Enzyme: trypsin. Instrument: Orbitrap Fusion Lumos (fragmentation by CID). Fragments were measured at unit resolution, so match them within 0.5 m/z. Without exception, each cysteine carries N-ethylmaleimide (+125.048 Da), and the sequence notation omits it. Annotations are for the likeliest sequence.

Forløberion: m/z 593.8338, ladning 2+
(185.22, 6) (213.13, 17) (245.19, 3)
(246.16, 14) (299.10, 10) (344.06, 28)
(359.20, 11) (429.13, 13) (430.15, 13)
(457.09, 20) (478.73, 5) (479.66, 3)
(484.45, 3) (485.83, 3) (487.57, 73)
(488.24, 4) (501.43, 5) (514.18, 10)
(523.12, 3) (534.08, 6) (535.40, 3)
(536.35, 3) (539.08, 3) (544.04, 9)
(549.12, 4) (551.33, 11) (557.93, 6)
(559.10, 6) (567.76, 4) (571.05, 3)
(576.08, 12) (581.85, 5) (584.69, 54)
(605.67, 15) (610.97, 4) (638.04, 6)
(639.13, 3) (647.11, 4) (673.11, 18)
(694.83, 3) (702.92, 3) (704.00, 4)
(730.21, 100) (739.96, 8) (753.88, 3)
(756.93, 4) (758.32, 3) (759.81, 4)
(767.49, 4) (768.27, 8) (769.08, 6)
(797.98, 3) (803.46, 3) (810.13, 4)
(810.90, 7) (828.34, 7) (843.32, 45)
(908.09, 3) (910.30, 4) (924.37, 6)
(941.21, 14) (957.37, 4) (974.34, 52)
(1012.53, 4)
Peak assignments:
- 730.21: y7
- 487.57: y9 2+
- 584.69: p-H2O 2+
- 974.34: y9
- 843.32: y8
- 344.06: b3
- 457.09: b4
- 673.11: y6
- 213.13: b2
- 246.16: y2
- 430.15: y4
- 429.13: a4
- 359.20: y3
- 514.18: b5
- 544.04: y10 2+
- 828.34: b8
- 559.10: y5
- 924.37: b9-NH3
- 1012.53: b10
- 957.37: y9-NH3
Likeliest peptide: VLMLGNEAIAR (prob. 99%)
Calculated monoisotopic mass: 1185.6540 Da; Precursor error: -0.8 ppm; Explained intensity: 69%; Backbone bonds with an ion: 10 of 10; Order not shown by the fragments: none